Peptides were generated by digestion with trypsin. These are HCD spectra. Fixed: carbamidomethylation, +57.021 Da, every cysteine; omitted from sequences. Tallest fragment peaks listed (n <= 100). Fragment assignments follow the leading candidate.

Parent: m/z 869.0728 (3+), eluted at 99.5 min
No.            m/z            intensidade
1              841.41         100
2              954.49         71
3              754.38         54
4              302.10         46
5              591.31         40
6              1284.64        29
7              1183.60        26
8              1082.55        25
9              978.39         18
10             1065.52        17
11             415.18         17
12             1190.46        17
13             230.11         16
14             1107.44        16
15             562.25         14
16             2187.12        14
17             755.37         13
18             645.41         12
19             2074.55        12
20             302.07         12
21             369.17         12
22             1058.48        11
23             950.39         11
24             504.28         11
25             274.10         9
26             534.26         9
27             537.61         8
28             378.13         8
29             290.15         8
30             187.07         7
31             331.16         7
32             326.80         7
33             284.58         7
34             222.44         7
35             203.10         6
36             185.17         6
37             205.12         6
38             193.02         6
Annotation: y2 290.15 | y4 504.28 | y5 591.31 | y6 754.38 | y7 841.41 | y8 954.49 | y9 1082.55 | y10 1183.60 | y11 1284.64 | b3 302.10 | b4 415.18 | b5 562.25 | b8 978.39 | b9 1107.44 | y6-NH3^2 369.17 | y9-NH3 1065.52 | b10-H2O 1190.46 | a3 274.10 | a5 534.26 | a8 950.39 | GE internal 187.07 | TT internal 203.10 | TQ internal 230.11 | TTQ internal 331.16 | FDD internal 378.13
Plausible peptides:
- N(+0.98)GELFDDWETLTTQLSYSTLDR 98%
Modified residues: deamidation on N1; Mass error: +3.8 ppm; Explained intensity: 83%; Bonds covered: 14 of 21; Order not fixed by the main ion series: N1-E3, D6-W8, T10-L11, T19-L20, D21-R22